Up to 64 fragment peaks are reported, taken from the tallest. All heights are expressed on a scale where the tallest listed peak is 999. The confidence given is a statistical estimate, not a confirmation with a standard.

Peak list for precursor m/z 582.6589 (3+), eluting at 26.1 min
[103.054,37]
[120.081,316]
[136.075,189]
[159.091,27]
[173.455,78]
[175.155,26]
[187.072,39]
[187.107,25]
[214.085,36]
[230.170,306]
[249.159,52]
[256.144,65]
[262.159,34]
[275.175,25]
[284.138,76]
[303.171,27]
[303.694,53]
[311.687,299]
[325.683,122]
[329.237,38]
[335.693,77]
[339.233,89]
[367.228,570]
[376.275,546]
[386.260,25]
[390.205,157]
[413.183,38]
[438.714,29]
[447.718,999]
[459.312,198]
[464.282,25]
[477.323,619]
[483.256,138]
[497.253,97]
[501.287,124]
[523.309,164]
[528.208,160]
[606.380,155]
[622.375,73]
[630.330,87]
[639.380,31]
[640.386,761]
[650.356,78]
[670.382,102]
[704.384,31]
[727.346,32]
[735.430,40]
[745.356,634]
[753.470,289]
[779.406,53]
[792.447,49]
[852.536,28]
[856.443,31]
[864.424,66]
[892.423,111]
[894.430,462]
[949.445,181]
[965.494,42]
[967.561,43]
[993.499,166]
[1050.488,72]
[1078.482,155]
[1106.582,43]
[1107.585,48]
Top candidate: [TMT6plex]-HPWEDVLYTK[TMT6plex]
Assignment confidence: secure
PTMs: a TMT 6/10/11-plex tag on the N-terminus and a TMT 6/10/11-plex tag on K10
Chemical formula: C77[13C]8H126N16[15N]2O21
Precursor error: -0.3 ppm
Matched intensity: 65%
Bond coverage: 9 of 9
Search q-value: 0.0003
Residues whose order the peaks leave open: none
Assigned peaks: 136.08 -> imm Y | 159.09 -> imm W | 230.17 -> tag ion | 256.14 -> PW-CO internal | 284.14 -> PW internal | 325.68 -> b(3) 2+ | 339.23 -> a(1) | 367.23 -> b(1) | 376.28 -> y(1) | 390.21 -> b(4) 2+ | 413.18 -> PWE internal | 438.71 -> b(5)-H2O 2+ | 447.72 -> b(5) 2+ | 459.31 -> y(2)-H2O | 464.28 -> b(2) | 477.32 -> y(2) | 497.25 -> b(6) 2+ | 528.21 -> PWED internal | 622.38 -> y(3)-H2O | 640.39 -> y(3) | 650.36 -> b(3) | 753.47 -> y(4) | 779.41 -> b(4) | 852.54 -> y(5) | 894.43 -> b(5) | 967.56 -> y(6) | 993.50 -> b(6) | 1106.58 -> b(7) | 1107.59 -> b(7) isotope

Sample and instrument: Species sampled: Arabidopsis thaliana. Liquid nitrogen grinding, urea lysis, TCA precipitation, trypsin digestion, TMT 6-plex labelling, high pH RP-HPLC into 18 fractions, nanoLC-MS/MS on Q Exactive with EASY-nLC 1000. Sample details: material: seedling. The proteins were cleaved with trypsin. MS instrument: Q Exactive | fragmentation: HCD.